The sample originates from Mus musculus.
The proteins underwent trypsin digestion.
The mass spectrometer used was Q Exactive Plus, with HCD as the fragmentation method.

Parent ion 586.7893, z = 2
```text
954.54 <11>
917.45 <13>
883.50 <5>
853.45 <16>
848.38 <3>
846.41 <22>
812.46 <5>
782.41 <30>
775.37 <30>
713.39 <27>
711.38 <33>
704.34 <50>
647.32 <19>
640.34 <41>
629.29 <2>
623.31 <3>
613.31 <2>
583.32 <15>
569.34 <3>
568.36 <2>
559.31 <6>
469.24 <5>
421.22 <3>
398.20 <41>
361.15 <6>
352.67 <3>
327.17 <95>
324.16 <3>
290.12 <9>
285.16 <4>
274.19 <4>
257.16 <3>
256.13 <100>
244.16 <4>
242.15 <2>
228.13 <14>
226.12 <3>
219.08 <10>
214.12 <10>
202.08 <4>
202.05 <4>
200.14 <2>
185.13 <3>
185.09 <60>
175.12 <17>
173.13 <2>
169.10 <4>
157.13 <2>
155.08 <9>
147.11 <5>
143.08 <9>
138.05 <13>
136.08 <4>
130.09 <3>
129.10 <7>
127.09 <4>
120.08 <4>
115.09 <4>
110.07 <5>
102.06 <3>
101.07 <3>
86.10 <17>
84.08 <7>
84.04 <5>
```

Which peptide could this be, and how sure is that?
[+42.0106]-AAAAAAGPEM[+15.9949]VR
Chance of being right: 0.99

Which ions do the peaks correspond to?
m/z 175.12: y1 +R
m/z 274.19: y2 +V
m/z 421.22: y3 +M[+15.9949]
m/z 647.32: y5 +PE
m/z 704.34: y6 +G
m/z 352.67: y6^2
m/z 775.37: y7 +A
m/z 846.41: y8 +A
m/z 917.45: y9 +A
m/z 185.09: b2 +[+42.0106]-AA
m/z 256.13: b3 +A
m/z 327.17: b4 +A
m/z 398.20: b5 +A
m/z 469.24: b6 +A
m/z 623.31: b8 +GP
m/z 257.16: y2-NH3
m/z 583.32: y5-CH4SO
m/z 640.34: y6-CH4SO
m/z 711.38: y7-CH4SO
m/z 782.41: y8-CH4SO
m/z 853.45: y9-CH4SO
m/z 228.13: a3
m/z 115.09: internal-AA-CO
m/z 127.09: internal-GP-CO
m/z 143.08: internal-AA
m/z 155.08: internal-GP
m/z 214.12: internal-AAA
m/z 226.12: internal-AGP
m/z 285.16: internal-AAAA
m/z 84.04: imm. E-H2O
m/z 102.06: imm. E